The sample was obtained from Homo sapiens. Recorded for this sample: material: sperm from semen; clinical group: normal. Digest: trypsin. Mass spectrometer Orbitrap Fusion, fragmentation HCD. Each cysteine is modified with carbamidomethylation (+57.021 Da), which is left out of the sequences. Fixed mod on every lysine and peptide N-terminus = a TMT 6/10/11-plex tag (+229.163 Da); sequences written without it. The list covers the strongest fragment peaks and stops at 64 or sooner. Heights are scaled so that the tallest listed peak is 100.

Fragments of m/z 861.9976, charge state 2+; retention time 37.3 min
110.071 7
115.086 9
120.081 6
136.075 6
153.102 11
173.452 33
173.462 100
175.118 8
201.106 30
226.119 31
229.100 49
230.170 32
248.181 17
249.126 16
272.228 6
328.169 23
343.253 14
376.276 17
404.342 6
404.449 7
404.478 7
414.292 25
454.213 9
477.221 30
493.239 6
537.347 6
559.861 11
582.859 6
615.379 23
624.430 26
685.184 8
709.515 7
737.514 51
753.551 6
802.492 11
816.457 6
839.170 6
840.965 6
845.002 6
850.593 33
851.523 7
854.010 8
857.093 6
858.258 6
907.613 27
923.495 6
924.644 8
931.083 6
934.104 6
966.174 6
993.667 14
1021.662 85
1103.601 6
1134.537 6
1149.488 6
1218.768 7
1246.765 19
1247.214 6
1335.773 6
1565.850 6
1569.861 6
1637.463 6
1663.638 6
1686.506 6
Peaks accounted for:
- y2 +VM, 249.126
- y4 +PM, 477.221
- b1 +L, 343.253
- b2 +A, 414.292
- b4 +PL, 624.430
- b5 +L, 737.514
- b6 +L, 850.593
- b7 +G, 907.613
- b8 +N, 1021.662
- b10 +PQ, 1246.765
- a5, 709.515
- a8, 993.667
- int(PMV), 328.169
- int(PQPM), 454.213
- tag ion, 230.170
Putative IDs:
* LAPLLLGNPQPMVM: near certain
Modifications: only the fixed ones | Molecular formula: C76[13C]4H136N17[15N]O19S2 | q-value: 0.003 | Protein: Anaphase-promoting complex subunit 1 (ANAPC1, Q9H1A4) | Location: 1931-1944 | Species: Homo sapiens